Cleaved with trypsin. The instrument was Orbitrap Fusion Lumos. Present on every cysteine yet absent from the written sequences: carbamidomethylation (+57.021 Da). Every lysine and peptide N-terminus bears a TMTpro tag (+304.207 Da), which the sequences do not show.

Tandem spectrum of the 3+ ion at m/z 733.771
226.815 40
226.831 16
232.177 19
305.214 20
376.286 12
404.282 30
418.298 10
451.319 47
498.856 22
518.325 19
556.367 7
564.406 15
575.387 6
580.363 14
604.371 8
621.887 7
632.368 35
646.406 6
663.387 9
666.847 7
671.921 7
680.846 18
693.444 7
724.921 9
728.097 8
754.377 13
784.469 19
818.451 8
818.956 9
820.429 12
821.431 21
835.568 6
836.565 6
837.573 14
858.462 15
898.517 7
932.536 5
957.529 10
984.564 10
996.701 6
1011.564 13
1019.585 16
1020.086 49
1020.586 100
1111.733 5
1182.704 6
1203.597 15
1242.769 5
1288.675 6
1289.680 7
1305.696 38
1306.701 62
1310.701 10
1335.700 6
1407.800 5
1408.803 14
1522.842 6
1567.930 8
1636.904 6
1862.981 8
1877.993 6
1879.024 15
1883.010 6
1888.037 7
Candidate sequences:
* VNNPEVMDKLK (near certain, 99%)
Formula: C79[13C]21H170N18[15N]6O27S
Ions assigned: 305.214 [whole tag], 376.286 [a1], 404.282 [b1], 451.319 [y1], 498.856 [y3++], 518.325 [b2], 556.367 [y4++], 564.406 [y2], 604.371 [a3], 621.887 [y5++], 632.368 [b3], 728.097 [prec-NH3+++], 784.469 [y8++], 818.451 [b9++], 818.956 [b9++ M+1], 858.462 [b5], 898.517 [y10++], 957.529 [b6], 996.701 [y3], 1111.733 [y4], 1203.597 [b8], 1242.769 [y5], 1567.930 [y8]